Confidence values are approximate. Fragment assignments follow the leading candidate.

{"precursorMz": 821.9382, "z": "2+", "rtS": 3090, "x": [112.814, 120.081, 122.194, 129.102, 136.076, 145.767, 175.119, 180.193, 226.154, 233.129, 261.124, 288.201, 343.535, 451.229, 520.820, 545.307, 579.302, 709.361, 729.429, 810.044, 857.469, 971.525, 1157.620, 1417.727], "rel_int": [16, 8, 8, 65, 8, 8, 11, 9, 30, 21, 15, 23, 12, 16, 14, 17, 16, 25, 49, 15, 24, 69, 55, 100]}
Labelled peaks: 136.08 immonium Y | 175.12 y1 | 226.15 b2 | 233.13 internal PY-CO | 261.12 internal PY | 288.20 y2 | 545.31 y4 | 579.30 y9^2 | 709.36 y11^2 | 729.43 y6 | 857.47 y7 | 971.53 y8 | 1157.62 y9 | 1417.73 y11
Leading candidate: PKPYWNQALQELR
Confidence: almost certain
Mods: none
Molecular formula: C76H115N21O20
Cleavages seen: 8 of 12
Species: Homo sapiens
Observed mass: 1641.862 Da
Residues whose order the peaks leave open: P1-K2, P3-Y4, A8-L9, Q10-E11

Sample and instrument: The biological material was derived from Homo sapiens. Which fragmentation method? HCD.